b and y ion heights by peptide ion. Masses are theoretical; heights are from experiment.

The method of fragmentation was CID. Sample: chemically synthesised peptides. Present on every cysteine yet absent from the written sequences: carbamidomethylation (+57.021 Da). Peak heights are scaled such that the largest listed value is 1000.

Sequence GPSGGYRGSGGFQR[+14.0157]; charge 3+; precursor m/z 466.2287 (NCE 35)
[155.0815,60] [b_2]
[242.1135,30] [b_3]
[289.6559,10] [y_5++]
[299.1350,10] [b_4]
[317.1932,10] [y_2]
[333.1719,20] [y_6++]
[338.1641,10] [b_7++]
[439.7332,20] [y_8++]
[521.2831,110] [y_4]
[549.7756,200] [y_10++]
[578.3045,460] [y_5]
[621.8024,1000] [y_12++]

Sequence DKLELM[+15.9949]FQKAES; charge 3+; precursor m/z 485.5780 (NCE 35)
[217.6159,40] [y_4++]
[235.0925,20] [y_2]
[243.6316,20] [b_4++]
[244.1292,30] [b_2]
[300.1736,10] [b_5++]
[355.1794,70] [y_6++]
[357.2133,30] [b_3]
[373.6913,210] [b_6++]
[428.6971,100] [y_7++]
[434.2245,100] [y_4]
[447.2255,80] [b_7++]
[511.2548,30] [b_8++]
[549.7604,20] [y_9++]
[562.2831,60] [y_5]
[575.3022,40] [b_9++]
[599.3399,100] [b_5]
[606.3025,100] [y_10++]
[610.8208,240] [b_10++]
[670.3500,20] [y_11++]
[675.3421,1000] [b_11++]
[709.3515,160] [y_6]
[746.3753,70] [b_6]

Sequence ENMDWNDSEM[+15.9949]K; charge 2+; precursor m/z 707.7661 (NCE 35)
[244.0928,60] [b_2]
[294.1482,90] [y_2]
[375.1333,30] [b_3]
[423.1908,50] [y_3]
[463.1896,20] [y_7++]
[490.1602,40] [b_4]
[510.2228,340] [y_4]
[520.7031,10] [y_8++]
[586.2233,220] [y_9++]
[625.2498,450] [y_5]
[643.2448,120] [y_10++]
[676.2396,200] [b_5]
[739.2927,1000] [y_6]
[790.2825,40] [b_6]
[905.3094,70] [b_7]
[925.3720,530] [y_7]
[992.3414,20] [b_8]
[1040.3989,470] [y_8]
[1121.3840,30] [b_9]
[1171.4395,170] [y_9]
[1268.4194,50] [b_10]

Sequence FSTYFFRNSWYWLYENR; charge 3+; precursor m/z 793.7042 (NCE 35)
[235.1077,10] [b_2]
[289.1619,60] [y_2]
[418.2045,150] [y_3]
[440.7192,100] [y_6++]
[499.2187,10] [b_4]
[522.2509,110] [y_7++]
[575.7695,20] [b_9++]
[581.2678,1000] [y_4]
[615.2905,40] [y_8++]
[646.2871,50] [b_5]
[658.8066,20] [y_9++]
[668.8091,150] [b_10++]
[694.3519,500] [y_5]
[715.8280,40] [y_10++]
[750.3408,320] [b_11++]
[843.3804,340] [b_12++]
[867.4128,140] [y_12++]
[880.4312,560] [y_6]
[899.9225,640] [b_13++]
[940.9470,200] [y_13++]
[949.4567,30] [b_7]
[981.4541,140] [b_14++]
[1022.4786,140] [y_14++]
[1043.4945,320] [y_7]
[1045.9755,70] [b_15++]
[1063.4996,20] [b_8]
[1073.0024,240] [y_15++]
[1102.9968,30] [b_16++]
[1116.5186,50] [y_16++]
[1150.5316,20] [b_9]
[1229.5739,20] [y_8]
[1336.6110,90] [b_10]
[1499.6743,80] [b_11]

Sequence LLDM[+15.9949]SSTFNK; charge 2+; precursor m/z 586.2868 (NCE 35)
[227.1754,180] [b_2]
[261.1557,70] [y_2]
[342.2024,90] [b_3]
[408.2242,80] [y_3]
[415.6893,10] [y_7++]
[473.2028,230] [y_8++]
[489.2378,70] [b_4]
[509.2718,100] [y_4]
[529.7448,220] [y_9++]
[576.2698,50] [b_5]
[596.3038,120] [y_5]
[663.3018,30] [b_6]
[683.3359,240] [y_6]
[764.3495,30] [b_7]
[830.3713,160] [y_7]
[911.4179,40] [b_8]
[945.3982,1000] [y_8]
[1025.4608,50] [b_9]
[1058.4823,50] [y_9]

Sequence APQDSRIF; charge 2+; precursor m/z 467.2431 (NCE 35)
[166.0863,40] [y_1]
[169.0972,40] [b_2]
[279.1703,30] [y_2]
[297.1557,10] [b_3]
[328.1616,30] [b_6++]
[383.1981,110] [y_6++]
[384.7036,110] [b_7++]
[412.1827,50] [b_4]
[431.7245,1000] [y_7++]
[435.2714,40] [y_3]
[522.3035,100] [y_4]
[637.3304,190] [y_5]
[655.3158,40] [b_6]
[765.3890,190] [y_6]
[768.3999,60] [b_7]

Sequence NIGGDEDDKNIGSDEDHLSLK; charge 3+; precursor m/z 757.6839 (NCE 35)
[228.1343,10] [b_2]
[347.2289,10] [y_3]
[522.2538,10] [y_9++]
[550.7646,30] [y_10++]
[586.2467,10] [b_6]
[597.3719,30] [y_5]
[607.3066,10] [y_11++]
[664.3281,20] [y_12++]
[712.3988,20] [y_6]
[728.3755,30] [y_13++]
[785.8890,20] [y_14++]
[841.4414,20] [y_7]
[843.4025,20] [y_15++]
[906.3694,10] [b_17++]
[907.9238,40] [y_16++]
[944.3956,20] [b_9]
[956.4683,20] [y_8]
[962.9114,20] [b_18++]
[965.4373,20] [y_17++]
[993.9480,90] [y_18++]
[1006.4274,20] [b_19++]
[1022.4587,1000] [y_19++]
[1043.5004,20] [y_9]
[1058.4385,20] [b_10]
[1100.5219,80] [y_10]

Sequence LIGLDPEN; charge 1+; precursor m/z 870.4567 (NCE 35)
[284.1969,20] [b_3]
[359.1561,1000] [y_3]
[397.2809,20] [b_4]
[474.1831,330] [y_4]
[512.3079,510] [b_5]
[587.2672,30] [y_5]
[609.3607,10] [b_6]
[644.2886,310] [y_6]
[738.4033,450] [b_7]
[757.3727,60] [y_7]